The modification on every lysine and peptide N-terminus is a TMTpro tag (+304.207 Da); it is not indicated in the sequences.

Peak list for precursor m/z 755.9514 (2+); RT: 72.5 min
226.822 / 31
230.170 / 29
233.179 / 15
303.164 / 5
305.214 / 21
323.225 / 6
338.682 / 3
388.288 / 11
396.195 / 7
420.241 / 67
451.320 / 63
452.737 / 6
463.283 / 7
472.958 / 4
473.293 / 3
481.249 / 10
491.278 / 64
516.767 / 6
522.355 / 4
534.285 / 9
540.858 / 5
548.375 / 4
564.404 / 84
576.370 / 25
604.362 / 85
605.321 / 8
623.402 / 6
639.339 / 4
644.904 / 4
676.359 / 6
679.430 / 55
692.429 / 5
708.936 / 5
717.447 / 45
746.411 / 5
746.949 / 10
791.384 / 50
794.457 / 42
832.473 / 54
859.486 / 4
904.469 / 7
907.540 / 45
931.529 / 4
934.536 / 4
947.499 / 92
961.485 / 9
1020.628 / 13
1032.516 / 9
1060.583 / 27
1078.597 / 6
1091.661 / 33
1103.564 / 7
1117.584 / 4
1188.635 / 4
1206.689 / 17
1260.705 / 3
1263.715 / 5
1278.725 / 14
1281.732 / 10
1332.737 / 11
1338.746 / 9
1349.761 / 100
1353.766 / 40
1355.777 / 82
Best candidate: DAIIDDLK [confident]
Modifications: only the fixed ones | Calculated monoisotopic mass: 1509.8900 Da | Share of listed intensity explained: 58% | Bonds covered: 7 of 7 | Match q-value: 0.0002
Peak identities:
226.822 / 31 <?>
230.170 / 29 <?>
233.179 / 15 <?>
303.164 / 5 <?>
305.214 / 21 <whole tag>
323.225 / 6 <?>
338.682 / 3 <?>
388.288 / 11 <?>
396.195 / 7 <?>
420.241 / 67 <b1+>
451.320 / 63 <y1+>
452.737 / 6 <?>
463.283 / 7 <a2+>
472.958 / 4 <?>
473.293 / 3 <?>
481.249 / 10 <?>
491.278 / 64 <b2+>
516.767 / 6 <?>
522.355 / 4 <?>
534.285 / 9 <?>
540.858 / 5 <?>
548.375 / 4 <?>
564.404 / 84 <y2+>
576.370 / 25 <a3+>
604.362 / 85 <b3+>
605.321 / 8 <?>
623.402 / 6 <?>
639.339 / 4 <?>
644.904 / 4 <?>
676.359 / 6 <?>
679.430 / 55 <y3+>
692.429 / 5 <?>
708.936 / 5 <?>
717.447 / 45 <b4+>
746.411 / 5 <?>
746.949 / 10 <precursor-H2O++>
791.384 / 50 <?>
794.457 / 42 <y4+>
832.473 / 54 <b5+>
859.486 / 4 <?>
904.469 / 7 <?>
907.540 / 45 <y5+>
931.529 / 4 <?>
934.536 / 4 <?>
947.499 / 92 <b6+>
961.485 / 9 <?>
1020.628 / 13 <y6+>
1032.516 / 9 <?>
1060.583 / 27 <b7+>
1078.597 / 6 <?>
1091.661 / 33 <y7+>
1103.564 / 7 <?>
1117.584 / 4 <?>
1188.635 / 4 <?>
1206.689 / 17 <?>
1260.705 / 3 <?>
1263.715 / 5 <?>
1278.725 / 14 <?>
1281.732 / 10 <?>
1332.737 / 11 <?>
1338.746 / 9 <?>
1349.761 / 100 <?>
1353.766 / 40 <?>
1355.777 / 82 <?>

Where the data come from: The protease used was trypsin. Measurements were performed with Orbitrap Fusion Lumos as the instrument.